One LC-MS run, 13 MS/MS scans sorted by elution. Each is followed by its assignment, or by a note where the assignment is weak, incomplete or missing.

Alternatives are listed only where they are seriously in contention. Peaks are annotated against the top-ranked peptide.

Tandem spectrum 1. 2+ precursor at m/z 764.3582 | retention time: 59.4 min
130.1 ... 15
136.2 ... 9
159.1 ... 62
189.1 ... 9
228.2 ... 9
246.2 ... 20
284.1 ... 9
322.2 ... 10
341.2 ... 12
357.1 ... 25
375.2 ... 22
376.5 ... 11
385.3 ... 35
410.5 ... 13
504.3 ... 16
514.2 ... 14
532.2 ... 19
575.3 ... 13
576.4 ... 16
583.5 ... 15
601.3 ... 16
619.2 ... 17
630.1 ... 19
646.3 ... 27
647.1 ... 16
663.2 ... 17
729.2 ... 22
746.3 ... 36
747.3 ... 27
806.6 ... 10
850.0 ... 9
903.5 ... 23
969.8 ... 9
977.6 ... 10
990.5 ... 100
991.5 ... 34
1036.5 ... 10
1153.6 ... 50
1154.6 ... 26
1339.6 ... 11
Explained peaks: 990.5 = y9; 159.1 = imm(W); 1153.6 = y10; 991.5 = y9 iso1; 646.3 = y6; 1154.6 = y10 iso1; 357.1 = b3-H2O; 903.5 = y8; 375.2 = y3 or b3; 246.2 = y2; 575.3 = y5; 1339.6 = y11; 228.2 = y2-H2O; 189.1 = b2; 136.2 = imm(Y)
Best match: TSWYSEQASIEAR
Confidence: very strong
Mods: none; Elemental formula: C66H98N18O24; Mass error: +1.1 ppm; Organism: Danio rerio; Peptide ends: one end was not made by the enzyme; Order not shown by the fragments: T1-S2, E6-Q7, S9-E11, A12-R13

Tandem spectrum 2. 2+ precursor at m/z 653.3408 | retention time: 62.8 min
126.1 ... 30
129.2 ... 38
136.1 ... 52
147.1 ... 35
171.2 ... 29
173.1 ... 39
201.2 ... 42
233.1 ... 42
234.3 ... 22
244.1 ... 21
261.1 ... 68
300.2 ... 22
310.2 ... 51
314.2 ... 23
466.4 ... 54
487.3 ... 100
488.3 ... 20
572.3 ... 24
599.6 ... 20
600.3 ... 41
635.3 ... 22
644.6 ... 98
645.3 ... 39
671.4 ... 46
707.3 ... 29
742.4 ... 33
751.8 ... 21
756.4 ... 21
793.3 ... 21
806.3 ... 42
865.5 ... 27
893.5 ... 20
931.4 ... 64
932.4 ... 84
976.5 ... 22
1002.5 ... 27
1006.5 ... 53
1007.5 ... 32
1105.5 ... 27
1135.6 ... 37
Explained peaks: 644.6 = precursor-H2O 2+; 1006.5 = y8; 136.1 = imm(Y); 310.2 = y2; 645.3 = precursor-NH3 2+; 129.2 = y1-H2O; 1135.6 = y9; 147.1 = y1; 1007.5 = y8 iso1; 171.2 = b1; 572.3 = y4; 300.2 = b2; 756.4 = y6
Best match: [Acetyl]-KESYAIYVYK
Confidence: moderate
Next best: K[Acetyl]ESYAIYVYK, very weak
Same sequence; the site is what is uncertain.

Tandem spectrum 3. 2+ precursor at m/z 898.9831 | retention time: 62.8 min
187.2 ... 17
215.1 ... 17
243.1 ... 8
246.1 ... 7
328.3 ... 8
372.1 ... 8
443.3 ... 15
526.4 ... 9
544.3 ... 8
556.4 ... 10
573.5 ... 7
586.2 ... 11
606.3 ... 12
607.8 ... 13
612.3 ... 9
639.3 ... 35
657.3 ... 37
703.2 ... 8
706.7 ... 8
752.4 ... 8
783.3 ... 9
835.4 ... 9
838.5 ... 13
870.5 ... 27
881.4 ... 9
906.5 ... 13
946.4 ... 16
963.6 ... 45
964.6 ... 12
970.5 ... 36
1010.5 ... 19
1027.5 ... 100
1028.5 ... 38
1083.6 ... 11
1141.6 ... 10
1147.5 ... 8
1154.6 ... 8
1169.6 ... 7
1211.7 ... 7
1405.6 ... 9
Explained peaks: 1027.5 = y9; 1028.5 = y9 iso1; 657.3 = b6; 639.3 = b6-H2O; 1010.5 = y9-NH3; 187.2 = a2; 215.1 = b2; 606.3 = y11 2+; 586.2 = b5; 783.3 = y7; 752.4 = b7-H2O; 328.3 = b3; 1211.7 = y11
Best match: TIIEEAIPM[Oxidation]ATGPK[Carbamidomethyl]PR
Confidence: very weak

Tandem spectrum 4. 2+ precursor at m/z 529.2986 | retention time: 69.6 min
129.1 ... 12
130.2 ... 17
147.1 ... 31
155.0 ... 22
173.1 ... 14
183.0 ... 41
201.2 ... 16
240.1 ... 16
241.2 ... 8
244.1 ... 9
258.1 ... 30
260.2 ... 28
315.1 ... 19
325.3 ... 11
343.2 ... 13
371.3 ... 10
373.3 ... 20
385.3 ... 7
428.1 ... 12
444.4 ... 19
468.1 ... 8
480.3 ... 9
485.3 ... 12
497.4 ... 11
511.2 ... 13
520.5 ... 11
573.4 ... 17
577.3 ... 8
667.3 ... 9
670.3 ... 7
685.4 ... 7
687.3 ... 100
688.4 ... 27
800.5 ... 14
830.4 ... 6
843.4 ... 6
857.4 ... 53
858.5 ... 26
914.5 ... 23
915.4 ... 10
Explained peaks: 687.3 = y6; 857.4 = y8; 183.0 = b2-H2O; 147.1 = y1; 258.1 = b3; 260.2 = y2; 688.4 = y6 iso1; 858.5 = y8 iso1; 914.5 = y9; 373.3 = y3; 444.4 = y4; 573.4 = y5; 240.1 = b3-H2O; 201.2 = b2; 173.1 = a2; 800.5 = y7; 343.2 = a4; 485.3 = b5; 129.1 = y1-H2O; 520.5 = precursor-H2O 2+; 915.4 = y9 iso1; 371.3 = b4; 667.3 = b7-H2O; 685.4 = b7; 670.3 = y6-NH3
Best match: [Acetyl]-TGGINEALLK
Confidence: strong
Mods: acetylation on the N-terminus; Elemental formula: C46H80N12O16; Mass error: +1.1 ppm; Order not shown by the fragments: none

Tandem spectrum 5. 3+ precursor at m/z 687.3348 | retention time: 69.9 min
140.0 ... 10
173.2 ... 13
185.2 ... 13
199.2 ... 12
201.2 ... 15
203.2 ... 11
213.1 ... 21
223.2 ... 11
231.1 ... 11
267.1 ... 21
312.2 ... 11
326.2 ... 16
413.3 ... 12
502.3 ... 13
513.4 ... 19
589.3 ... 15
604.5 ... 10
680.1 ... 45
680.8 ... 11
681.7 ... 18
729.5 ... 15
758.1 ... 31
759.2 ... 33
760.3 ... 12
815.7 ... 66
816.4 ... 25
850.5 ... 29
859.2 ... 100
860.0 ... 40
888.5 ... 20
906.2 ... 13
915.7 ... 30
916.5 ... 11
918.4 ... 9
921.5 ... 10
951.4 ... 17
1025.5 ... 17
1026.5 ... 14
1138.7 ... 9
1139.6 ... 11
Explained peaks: 859.2 = y16 2+; 815.7 = y15 2+; 680.1 = y12 2+ or b13 2+; 759.2 = b8 or y7; 758.1 = y14 2+; 915.7 = y17 2+; 213.1 = b2-H2O; 888.5 = y8; 513.4 = y9 2+; 681.7 = precursor-H2O 3+; 1025.5 = y9; 326.2 = b3-H2O; 589.3 = y5; 729.5 = y13 2+; 1026.5 = y9 iso1; 502.3 = y4; 413.3 = b4-H2O; 203.2 = a2 or y3 2+; 231.1 = b2; 1138.7 = y10
Best match: ETLSN[Deamidated]GVGYLHEGLSPTER
Confidence: strong
Mods: deamidation on N5; Elemental formula: C88H138N24O33; Mass error: -1.6 ppm; Organism: Danio rerio; Order not shown by the fragments: E1-T2, V7-Y9, E12-L14, P16-R19

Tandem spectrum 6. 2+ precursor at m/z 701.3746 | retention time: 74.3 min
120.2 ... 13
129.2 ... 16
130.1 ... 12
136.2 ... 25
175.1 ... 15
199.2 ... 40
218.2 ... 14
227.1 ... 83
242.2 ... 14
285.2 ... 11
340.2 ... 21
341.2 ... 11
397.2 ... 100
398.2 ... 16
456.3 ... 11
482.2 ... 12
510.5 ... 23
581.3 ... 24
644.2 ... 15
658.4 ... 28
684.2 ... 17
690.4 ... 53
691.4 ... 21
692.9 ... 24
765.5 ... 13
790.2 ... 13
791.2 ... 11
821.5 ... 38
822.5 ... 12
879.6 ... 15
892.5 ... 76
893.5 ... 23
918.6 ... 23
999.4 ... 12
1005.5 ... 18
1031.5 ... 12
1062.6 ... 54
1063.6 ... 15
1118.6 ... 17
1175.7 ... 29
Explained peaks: 397.2 = b4; 227.1 = b2; 892.5 = y10; 1062.6 = y12; 690.4 = y8; 199.2 = a2; 821.5 = y9; 1175.7 = y13; 581.3 = b6; 510.5 = b5; 893.5 = y10 iso1; 340.2 = b3; 691.4 = y8 iso1; 1005.5 = y11; 398.2 = b4 iso1; 1063.6 = y12 iso1; 218.2 = y2; 822.5 = y9 iso1
Best match: [Delta:H(2)C(2)]-AEIGIAMGSGTAVAK
Confidence: moderate

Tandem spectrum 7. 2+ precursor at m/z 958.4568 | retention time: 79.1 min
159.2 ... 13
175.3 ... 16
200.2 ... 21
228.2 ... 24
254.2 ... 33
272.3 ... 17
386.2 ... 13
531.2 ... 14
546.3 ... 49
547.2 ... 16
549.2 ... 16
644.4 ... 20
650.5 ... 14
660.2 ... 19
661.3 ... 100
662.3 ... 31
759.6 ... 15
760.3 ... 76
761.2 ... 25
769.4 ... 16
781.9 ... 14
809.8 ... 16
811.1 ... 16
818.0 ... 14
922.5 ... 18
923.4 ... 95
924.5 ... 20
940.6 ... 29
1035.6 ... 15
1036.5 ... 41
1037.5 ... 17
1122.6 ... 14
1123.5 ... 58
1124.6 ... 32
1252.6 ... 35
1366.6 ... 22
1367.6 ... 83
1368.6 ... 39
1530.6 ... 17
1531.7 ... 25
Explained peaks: 661.3 = y6; 923.4 = y8; 1367.6 = y12; 760.3 = y7; 1123.5 = y10; 546.3 = y5; 1036.5 = y9; 1368.6 = y12 iso1; 1252.6 = y11; 254.2 = b3-H2O; 1124.6 = y10 iso1; 662.3 = y6 iso1; 761.2 = y7 iso1; 924.5 = y8 iso1; 272.3 = b3; 1530.6 = y13; 1037.5 = y9 iso1; 175.3 = y1; 549.2 = b5; 547.2 = y5 iso1; 531.2 = b5-H2O; 159.2 = b2; 386.2 = b4
Best match: GTLNYDESLYVN[Deamidated]GNSLR
Confidence: strong
Next best: GTLNYDESLYVNGN[Deamidated]SLR, very weak
Same sequence; the site is what is uncertain.
Mods: deamidation on N12; Elemental formula: C82H126N22O31; Mass error: +1.6 ppm; Organism: Danio rerio; Order not shown by the fragments: G1-T2, G13-L16

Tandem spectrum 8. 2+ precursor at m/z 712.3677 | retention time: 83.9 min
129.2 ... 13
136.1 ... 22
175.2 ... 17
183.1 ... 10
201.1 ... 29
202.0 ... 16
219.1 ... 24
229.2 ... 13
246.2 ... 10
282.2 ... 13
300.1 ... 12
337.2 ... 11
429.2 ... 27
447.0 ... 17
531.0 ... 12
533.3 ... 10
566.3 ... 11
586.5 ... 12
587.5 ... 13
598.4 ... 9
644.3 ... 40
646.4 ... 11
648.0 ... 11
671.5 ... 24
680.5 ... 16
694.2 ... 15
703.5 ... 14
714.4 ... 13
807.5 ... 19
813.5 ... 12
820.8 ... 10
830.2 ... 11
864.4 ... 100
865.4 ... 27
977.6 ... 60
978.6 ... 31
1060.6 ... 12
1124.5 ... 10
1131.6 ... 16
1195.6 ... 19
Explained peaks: 864.4 = y8; 977.6 = y9; 644.3 = y6; 978.6 = y9 iso1; 201.1 = a2; 865.4 = y8 iso1; 429.2 = b4-H2O; 136.1 = imm(Y); 807.5 = y7; 1195.6 = y11; 175.2 = y1; 447.0 = b4; 703.5 = precursor-H2O 2+; 282.2 = b3-H2O; 229.2 = b2; 587.5 = y5; 300.1 = b3; 648.0 = y12 2+; 1124.5 = y10; 246.2 = y2; 598.4 = y11 2+
Best match: EVAM[Oxidation]LGYGS[Formyl]LIAR
Confidence: strong
Mods: oxidation on M4 and formylation on S9; Elemental formula: C62H102N16O20S; Mass error: +2.2 ppm; Organism: Danio rerio; Order not shown by the fragments: S9-I11

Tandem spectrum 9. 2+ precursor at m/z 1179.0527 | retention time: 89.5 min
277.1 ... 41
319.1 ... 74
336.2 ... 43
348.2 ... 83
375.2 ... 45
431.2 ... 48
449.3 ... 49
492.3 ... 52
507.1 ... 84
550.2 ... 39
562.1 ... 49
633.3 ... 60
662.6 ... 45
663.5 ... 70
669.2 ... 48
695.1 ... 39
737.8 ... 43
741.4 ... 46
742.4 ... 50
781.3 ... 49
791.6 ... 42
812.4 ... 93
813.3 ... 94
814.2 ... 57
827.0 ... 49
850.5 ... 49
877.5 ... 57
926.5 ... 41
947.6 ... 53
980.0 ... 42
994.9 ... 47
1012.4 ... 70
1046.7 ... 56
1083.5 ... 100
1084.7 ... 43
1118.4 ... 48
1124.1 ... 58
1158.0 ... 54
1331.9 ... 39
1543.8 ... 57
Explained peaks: 1083.5 = y11; 812.4 = y8; 507.1 = y5; 348.2 = b3; 319.1 = y3; 1012.4 = y10; 633.3 = b6-H2O; 1543.8 = y16; 449.3 = b4; 431.2 = b4-H2O; 741.4 = y7; 1084.7 = y11 iso1; 277.1 = b2
Best match: IYATMAYTSSNAASIASFSTN[Deamidated]GK
Confidence: strong
Mods: deamidation on N21; Elemental formula: C102H157N25O37S; Mass error: +0.7 ppm; Organism: Danio rerio; Order not shown by the fragments: I1-Y2, M5-Y7, T8-A12, S14-I15, S17-F18, S19-T20, N21-K23

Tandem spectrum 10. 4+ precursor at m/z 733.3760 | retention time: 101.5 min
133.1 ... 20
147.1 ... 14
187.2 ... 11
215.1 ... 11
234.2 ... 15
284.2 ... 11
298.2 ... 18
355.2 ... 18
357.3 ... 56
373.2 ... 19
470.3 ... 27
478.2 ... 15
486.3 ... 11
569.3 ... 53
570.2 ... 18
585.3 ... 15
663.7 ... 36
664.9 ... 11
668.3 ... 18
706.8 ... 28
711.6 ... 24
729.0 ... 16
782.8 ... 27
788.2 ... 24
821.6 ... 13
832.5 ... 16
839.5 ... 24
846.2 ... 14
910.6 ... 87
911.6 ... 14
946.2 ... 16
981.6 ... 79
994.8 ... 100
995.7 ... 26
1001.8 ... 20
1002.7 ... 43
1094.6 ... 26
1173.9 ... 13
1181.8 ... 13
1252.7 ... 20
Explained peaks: 910.6 = y16 2+; 569.3 = b5; 1002.7 = y18 2+; 470.3 = b4; 788.2 = y21 3+; 570.2 = b5 iso1; 298.2 = b2; 946.2 = y17 2+; 729.0 = precursor-H2O 4+; 832.5 = y8; 234.2 = y2; 147.1 = y1; 846.2 = y15 2+; 1181.8 = y21 2+
Best match: HC[Carbamidomethyl]TAVPTC[Carbamidomethyl]P[Oxidation]AELLRPIHEIATEAISK
Confidence: very weak
Next best: HC[Carbamidomethyl]TAVP[Oxidation]TC[Carbamidomethyl]PAELLRPIHEIATEAISK, very weak
Same sequence; the site is what is uncertain.

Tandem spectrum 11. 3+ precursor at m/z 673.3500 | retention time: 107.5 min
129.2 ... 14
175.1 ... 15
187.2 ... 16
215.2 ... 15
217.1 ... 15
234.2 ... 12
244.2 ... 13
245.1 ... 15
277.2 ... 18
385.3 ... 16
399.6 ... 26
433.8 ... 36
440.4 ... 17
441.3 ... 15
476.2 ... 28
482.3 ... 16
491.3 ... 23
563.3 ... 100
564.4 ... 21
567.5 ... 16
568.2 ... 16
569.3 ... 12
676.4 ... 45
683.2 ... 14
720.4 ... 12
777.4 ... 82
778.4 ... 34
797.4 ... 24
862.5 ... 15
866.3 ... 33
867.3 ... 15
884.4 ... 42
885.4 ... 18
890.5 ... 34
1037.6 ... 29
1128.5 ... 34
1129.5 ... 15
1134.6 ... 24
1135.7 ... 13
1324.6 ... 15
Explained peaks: 563.3 = y5; 777.4 = y7; 676.4 = y6; 884.4 = b7; 1128.5 = b9; 778.4 = y7 iso1; 890.5 = y8; 866.3 = b7-H2O; 1037.6 = y9; 476.2 = y4; 1134.6 = y10; 797.4 = b6; 491.3 = b8 2+; 564.4 = y5 iso1; 885.4 = b7 iso1; 277.2 = b2; 440.4 = b3; 568.2 = y10 2+; 482.3 = b8-H2O 2+; 175.1 = y1; 862.5 = y15-H2O 2+; 1324.6 = b11-H2O; 867.3 = b7-H2O iso1; 1129.5 = b9 iso1; 683.2 = b5; 1135.7 = y10 iso1
Best match: [Delta:H(2)C(2)]-IHYENNSPFLTISSITR
Confidence: moderate

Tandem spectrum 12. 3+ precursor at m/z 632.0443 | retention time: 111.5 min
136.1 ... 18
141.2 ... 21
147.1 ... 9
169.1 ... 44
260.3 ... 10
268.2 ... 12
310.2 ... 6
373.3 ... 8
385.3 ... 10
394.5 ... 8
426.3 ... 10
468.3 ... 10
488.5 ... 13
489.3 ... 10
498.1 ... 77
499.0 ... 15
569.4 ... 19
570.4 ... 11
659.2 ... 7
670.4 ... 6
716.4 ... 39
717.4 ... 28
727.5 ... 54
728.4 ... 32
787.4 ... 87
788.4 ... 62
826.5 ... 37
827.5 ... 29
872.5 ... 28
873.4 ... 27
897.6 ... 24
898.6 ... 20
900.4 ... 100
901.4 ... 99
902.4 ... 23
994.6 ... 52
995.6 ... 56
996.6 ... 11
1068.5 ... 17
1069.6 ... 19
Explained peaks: 900.4 = b7; 787.4 = b6; 498.1 = y10 2+; 727.5 = y7; 994.6 = y10; 716.4 = b5; 826.5 = y8; 728.4 = y7 iso1; 872.5 = a7; 897.6 = y9; 569.4 = y5; 1068.5 = b9; 260.3 = y2; 147.1 = y1; 394.5 = b6 2+; 373.3 = y3; 670.4 = y6
Best match: RW[Dioxidation]LLDALPAVGTPVIIK
Confidence: strong
Mods: dioxidation on W2; Elemental formula: C89H148N22O23; Mass error: +1.2 ppm; Order not shown by the fragments: R1-D5, P13-V14

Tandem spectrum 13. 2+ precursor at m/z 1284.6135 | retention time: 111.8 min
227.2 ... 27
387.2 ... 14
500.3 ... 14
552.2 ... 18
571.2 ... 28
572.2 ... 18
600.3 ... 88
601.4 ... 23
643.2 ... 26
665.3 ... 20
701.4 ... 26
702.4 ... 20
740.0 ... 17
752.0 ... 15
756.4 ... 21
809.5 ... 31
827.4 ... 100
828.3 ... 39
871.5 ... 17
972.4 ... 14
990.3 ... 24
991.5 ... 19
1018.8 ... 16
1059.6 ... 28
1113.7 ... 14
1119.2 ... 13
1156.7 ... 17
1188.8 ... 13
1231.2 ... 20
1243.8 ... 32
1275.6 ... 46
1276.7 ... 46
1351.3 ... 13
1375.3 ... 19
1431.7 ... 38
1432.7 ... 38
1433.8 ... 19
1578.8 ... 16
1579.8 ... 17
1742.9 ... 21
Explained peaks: 827.4 = b7; 600.3 = y5; 828.3 = b7 iso1; 1432.7 = y14 iso1; 1431.7 = y14; 809.5 = b7-H2O; 1059.6 = y10; 643.2 = b5; 701.4 = y6; 990.3 = b8; 601.4 = y5 iso1; 756.4 = b6; 991.5 = b8 iso1; 1156.7 = y21 2+; 871.5 = y8; 1579.8 = y15 iso1; 1578.8 = y15; 972.4 = b8-H2O or y9; 1188.8 = y11
Best match: [Delta:H(2)C(2)]-ETPEC[Carbamidomethyl]LAYFGVSESTGLTPEQVK
Confidence: moderate

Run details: The sample comes from Danio rerio. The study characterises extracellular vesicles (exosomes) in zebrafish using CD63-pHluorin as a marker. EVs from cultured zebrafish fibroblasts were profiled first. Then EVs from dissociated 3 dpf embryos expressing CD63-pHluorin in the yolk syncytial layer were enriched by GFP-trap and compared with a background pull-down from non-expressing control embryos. Sample details: material: extracellular vesicles. Peptides were produced with trypsin as the protease. Which instrument and fragmentation? LTQ Orbitrap and HCD. Fragment masses are of low resolution, good to about 0.5 m/z.